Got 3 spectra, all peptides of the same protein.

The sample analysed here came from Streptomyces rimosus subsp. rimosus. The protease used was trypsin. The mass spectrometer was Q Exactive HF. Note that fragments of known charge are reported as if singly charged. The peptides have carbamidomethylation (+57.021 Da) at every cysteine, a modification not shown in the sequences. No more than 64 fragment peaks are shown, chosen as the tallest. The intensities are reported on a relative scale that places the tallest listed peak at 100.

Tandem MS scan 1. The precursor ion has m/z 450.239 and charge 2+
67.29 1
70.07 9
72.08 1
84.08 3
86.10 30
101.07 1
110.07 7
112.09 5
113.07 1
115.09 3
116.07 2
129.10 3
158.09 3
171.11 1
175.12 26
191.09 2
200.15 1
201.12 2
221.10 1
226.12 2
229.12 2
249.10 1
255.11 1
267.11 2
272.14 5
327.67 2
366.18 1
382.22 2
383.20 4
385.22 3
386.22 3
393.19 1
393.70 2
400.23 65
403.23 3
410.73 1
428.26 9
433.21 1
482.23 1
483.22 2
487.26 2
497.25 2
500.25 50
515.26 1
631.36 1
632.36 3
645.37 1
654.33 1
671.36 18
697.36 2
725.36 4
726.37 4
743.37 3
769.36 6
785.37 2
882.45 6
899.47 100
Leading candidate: LDRDPQR
Conf.: almost certain, 99%
Peaks accounted for:
| m/z | ion |
|---|---|
| 70.07 | immonium P |
| 86.10 | immonium L/I |
| 101.07 | immonium Q |
| 112.09 | immonium R-NH3 |
| 158.09 | y1-NH3 |
| 175.12 | y1 |
| 201.12 | a2 |
| 226.12 | PQ internal |
| 229.12 | b2 |
| 272.14 | DR internal |
| 327.67 | y5-NH3 2+ |
| 382.22 | y3-H2O |
| 383.20 | y3-NH3 |
| 385.22 | b3 |
| 393.70 | y6 2+ |
| 400.23 | y3 |
| 482.23 | b4-H2O |
| 483.22 | b4-NH3 |
| 497.25 | y4-H2O |
| 500.25 | b4 |
| 515.26 | y4 |
| 654.33 | y5-NH3 |
| 671.36 | y5 |
| 697.36 | a6 |
| 725.36 | b6 |
| 769.36 | y6-NH3 |
| 899.47 | p |

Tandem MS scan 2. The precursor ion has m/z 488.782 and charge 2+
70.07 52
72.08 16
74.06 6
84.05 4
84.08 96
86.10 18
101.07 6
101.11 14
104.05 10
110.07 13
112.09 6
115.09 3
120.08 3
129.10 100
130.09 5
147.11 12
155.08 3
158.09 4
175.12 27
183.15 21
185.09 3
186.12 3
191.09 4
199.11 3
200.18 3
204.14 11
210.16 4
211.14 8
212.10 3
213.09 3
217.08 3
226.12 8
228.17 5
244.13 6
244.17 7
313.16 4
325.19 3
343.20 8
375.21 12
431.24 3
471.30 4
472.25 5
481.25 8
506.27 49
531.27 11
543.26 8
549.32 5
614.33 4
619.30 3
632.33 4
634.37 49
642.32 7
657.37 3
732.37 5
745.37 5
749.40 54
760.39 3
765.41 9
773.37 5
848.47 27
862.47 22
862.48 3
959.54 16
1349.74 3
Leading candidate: KVDKPSFR
Conf.: almost certain, 99%
Peaks accounted for:
| m/z | ion |
|---|---|
| 70.07 | immonium P |
| 72.08 | immonium V |
| 84.08 | immonium K-NH3 |
| 101.11 | a1 |
| 112.09 | immonium R-NH3 |
| 120.08 | immonium F |
| 158.09 | y1-NH3 |
| 175.12 | y1 |
| 185.09 | PS internal |
| 200.18 | a2 |
| 210.16 | b2-H2O |
| 211.14 | b2-NH3 |
| 228.17 | b2 |
| 244.13 | DK internal |
| 325.19 | b3-H2O |
| 343.20 | b3 |
| 471.30 | b4 |
| 506.27 | y4 |
| 634.37 | y5 |
| 732.37 | y6-NH3 |
| 749.40 | y6 |
| 848.47 | y7 |

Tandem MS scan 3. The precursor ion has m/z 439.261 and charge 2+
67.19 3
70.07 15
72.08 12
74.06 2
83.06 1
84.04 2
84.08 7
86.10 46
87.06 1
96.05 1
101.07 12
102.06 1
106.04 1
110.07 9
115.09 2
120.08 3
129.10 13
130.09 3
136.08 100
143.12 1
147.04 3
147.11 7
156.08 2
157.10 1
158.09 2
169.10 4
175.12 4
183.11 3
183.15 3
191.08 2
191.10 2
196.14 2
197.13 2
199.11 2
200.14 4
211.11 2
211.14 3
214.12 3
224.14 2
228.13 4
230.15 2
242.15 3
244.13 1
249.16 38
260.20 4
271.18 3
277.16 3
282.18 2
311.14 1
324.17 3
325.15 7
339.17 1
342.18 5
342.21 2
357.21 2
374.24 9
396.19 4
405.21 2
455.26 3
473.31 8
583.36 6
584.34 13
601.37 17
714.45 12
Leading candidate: YLQVNLK
Conf.: almost certain, 99%
Peaks accounted for:
| m/z | ion |
|---|---|
| 72.08 | immonium V |
| 84.04 | immonium Q-NH3 |
| 84.08 | immonium K-NH3 |
| 86.10 | immonium L/I |
| 87.06 | immonium N |
| 101.07 | immonium Q |
| 129.10 | y1-H2O |
| 130.09 | y1-NH3 |
| 136.08 | immonium Y |
| 147.11 | y1 |
| 200.14 | QV-CO internal |
| 214.12 | VN internal |
| 228.13 | QV internal |
| 242.15 | LQ internal |
| 249.16 | a2 |
| 260.20 | y2 |
| 277.16 | b2 |
| 342.18 | QVN internal |
| 357.21 | y3-NH3 |
| 374.24 | y3 |
| 405.21 | b3 |
| 455.26 | LQVN internal |
| 473.31 | y4 |
| 584.34 | y5-NH3 |
| 601.37 | y5 |
| 714.45 | y6 |

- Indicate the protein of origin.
  Small ribosomal subunit protein uS4 (rpsD, A0ABY3ZAN9).

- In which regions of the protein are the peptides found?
  KVDKPSFR (124-131), YLQVNLK (167-173), LDRDPQR (179-185).

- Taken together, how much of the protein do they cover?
  Covered: 22 of 203 residues = 11%.